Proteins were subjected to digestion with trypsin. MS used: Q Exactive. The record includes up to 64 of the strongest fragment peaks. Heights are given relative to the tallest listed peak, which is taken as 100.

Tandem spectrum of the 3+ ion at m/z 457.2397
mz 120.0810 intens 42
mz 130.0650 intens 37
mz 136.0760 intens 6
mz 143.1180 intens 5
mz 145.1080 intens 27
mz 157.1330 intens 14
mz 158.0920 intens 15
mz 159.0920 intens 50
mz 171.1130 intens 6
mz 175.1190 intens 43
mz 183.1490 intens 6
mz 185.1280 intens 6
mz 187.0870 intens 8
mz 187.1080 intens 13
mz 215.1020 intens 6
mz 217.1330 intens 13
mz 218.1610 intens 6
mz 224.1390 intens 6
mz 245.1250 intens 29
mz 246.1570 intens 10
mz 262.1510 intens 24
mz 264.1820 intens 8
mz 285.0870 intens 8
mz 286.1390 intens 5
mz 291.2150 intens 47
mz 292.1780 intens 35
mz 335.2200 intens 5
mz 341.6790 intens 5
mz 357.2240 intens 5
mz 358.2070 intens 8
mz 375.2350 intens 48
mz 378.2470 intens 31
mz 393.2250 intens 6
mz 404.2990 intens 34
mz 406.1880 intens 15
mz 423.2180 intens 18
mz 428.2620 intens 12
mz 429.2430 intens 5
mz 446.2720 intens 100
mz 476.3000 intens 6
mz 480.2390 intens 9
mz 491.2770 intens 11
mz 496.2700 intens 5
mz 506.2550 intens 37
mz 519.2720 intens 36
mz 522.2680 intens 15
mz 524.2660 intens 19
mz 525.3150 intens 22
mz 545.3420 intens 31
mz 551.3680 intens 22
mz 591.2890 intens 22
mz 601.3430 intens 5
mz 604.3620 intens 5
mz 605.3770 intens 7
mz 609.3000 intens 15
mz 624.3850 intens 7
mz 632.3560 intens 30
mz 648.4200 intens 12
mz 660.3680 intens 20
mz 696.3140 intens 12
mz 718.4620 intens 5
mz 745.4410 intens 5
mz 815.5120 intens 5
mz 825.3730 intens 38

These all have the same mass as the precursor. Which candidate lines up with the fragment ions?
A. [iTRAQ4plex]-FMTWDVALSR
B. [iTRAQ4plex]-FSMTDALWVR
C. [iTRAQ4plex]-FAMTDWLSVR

Choice A, [iTRAQ4plex]-FMTWDVALSR.

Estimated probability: 99%
Fragment assignments: 120.0810 = Imm-F | 143.1180 = internal VA-CO | 145.1080 = whole tag | 157.1330 = internal AL-CO | 158.0920 = y1-NH3 | 159.0920 = Imm-W | 171.1130 = internal VA | 175.1190 = y1 | 185.1280 = internal AL | 187.1080 = internal DV-CO | 215.1020 = internal DV | 245.1250 = y2-NH3 | 262.1510 = y2 | 264.1820 = a1 | 286.1390 = internal DVA | 292.1780 = b1 | 357.2240 = y3-H2O | 358.2070 = y3-NH3 | 375.2350 = y3 | 423.2180 = b2 | 428.2620 = y4-H2O | 429.2430 = y4-NH3 | 446.2720 = y4 | 496.2700 = a3 | 506.2550 = b3-H2O | 524.2660 = b3 | 545.3420 = y5 | 660.3680 = y6 | 825.3730 = b5